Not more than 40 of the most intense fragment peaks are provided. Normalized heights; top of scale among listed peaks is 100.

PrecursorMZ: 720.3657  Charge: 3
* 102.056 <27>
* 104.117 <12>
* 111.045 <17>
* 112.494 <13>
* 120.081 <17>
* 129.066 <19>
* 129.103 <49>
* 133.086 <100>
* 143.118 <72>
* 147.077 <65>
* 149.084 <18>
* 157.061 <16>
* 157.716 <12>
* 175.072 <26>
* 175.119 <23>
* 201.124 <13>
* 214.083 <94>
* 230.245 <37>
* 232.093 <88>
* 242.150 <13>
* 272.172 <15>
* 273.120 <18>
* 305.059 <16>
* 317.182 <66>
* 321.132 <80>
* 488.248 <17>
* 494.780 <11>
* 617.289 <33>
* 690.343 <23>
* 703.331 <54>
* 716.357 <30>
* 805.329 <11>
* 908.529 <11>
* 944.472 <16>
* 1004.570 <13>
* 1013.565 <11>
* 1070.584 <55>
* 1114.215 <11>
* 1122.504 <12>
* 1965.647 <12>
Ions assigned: 175.119 is y1; 272.172 is y2; 488.248 is y4; 716.357 is y6; 944.472 is y8; 175.072 is b2; 232.093 is b3; 617.289 is b7; 157.061 is b2-18; 214.083 is b3-18; 147.077 is a2; 273.120 is internal TNG; 102.056 is immonium E
Leading candidate: SSGLTNGILDEKDIVEESPR
Est. probability: 90%
Theoretical neutral mass: 2158.0754 Da
Mass error: -0.0 ppm
Matched intensity: 38%
Cleavages seen: 8 of 19
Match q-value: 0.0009
From protein: Guanine nucleotide-binding protein-like 3 (Gnl3, Q8CI11)
Residues the ladder does not order: L4-G7, I8-K12, D13-I14, V15-E16, E17-S18

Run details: Sample origin: Mus musculus. The peptides result from digestion with trypsin. Tandem mass spectra were obtained on Q Exactive HF. These are deconvoluted peaks, so an ion of higher charge, the precursor included, can appear at its 1+ m/z.